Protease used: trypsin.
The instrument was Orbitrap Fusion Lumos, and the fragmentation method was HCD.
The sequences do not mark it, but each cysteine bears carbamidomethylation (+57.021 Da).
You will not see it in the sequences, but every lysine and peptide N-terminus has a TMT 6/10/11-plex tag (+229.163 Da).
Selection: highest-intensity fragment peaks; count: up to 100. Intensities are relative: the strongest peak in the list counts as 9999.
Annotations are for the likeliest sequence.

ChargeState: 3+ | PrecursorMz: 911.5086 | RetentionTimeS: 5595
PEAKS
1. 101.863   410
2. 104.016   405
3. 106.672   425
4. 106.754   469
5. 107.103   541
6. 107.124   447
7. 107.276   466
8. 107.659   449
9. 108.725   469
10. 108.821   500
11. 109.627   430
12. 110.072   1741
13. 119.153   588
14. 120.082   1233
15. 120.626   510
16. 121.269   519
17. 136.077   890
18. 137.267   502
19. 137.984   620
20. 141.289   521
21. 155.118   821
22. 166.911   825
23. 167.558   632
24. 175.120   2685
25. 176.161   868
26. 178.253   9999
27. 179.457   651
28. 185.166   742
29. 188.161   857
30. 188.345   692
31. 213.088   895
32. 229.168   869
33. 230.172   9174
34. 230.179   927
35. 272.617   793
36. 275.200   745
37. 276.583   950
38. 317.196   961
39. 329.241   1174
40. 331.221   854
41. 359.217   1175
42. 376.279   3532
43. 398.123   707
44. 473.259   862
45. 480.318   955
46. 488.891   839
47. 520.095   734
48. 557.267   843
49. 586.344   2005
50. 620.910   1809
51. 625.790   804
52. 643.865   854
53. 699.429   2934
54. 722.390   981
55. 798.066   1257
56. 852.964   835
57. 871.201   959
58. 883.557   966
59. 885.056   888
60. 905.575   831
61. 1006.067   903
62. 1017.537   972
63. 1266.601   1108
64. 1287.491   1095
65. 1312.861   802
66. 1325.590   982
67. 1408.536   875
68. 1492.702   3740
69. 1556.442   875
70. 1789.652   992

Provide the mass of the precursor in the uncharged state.
The value is 2731.504 Da, the product of (m/z − 1.00728) and 3.

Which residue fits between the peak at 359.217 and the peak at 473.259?
That is a gap of 114.042, so it matches asparagine (N) (residue mass 114.043).

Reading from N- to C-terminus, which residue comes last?
Arginine, R.

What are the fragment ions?
| m/z | ion |
|---|---|
| 175.120 | y1 |
| 317.196 | y3 |
| 722.390 | y6 |
| 1266.601 | y11 |
| 1492.702 | y13 |
| 359.217 | b1 |
| 473.259 | b2 |
| 586.344 | b3 |
| 699.429 | b4 |
| 883.557 | b6 |
| 620.910 | b7²⁺ |
| 1006.067 | b14²⁺ |
| 331.221 | a1 |
| 136.077 | immonium Y |
| 230.172 | cleaved tag |

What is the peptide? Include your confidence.
ENLLLAKPEATNEELYEAAR [99%]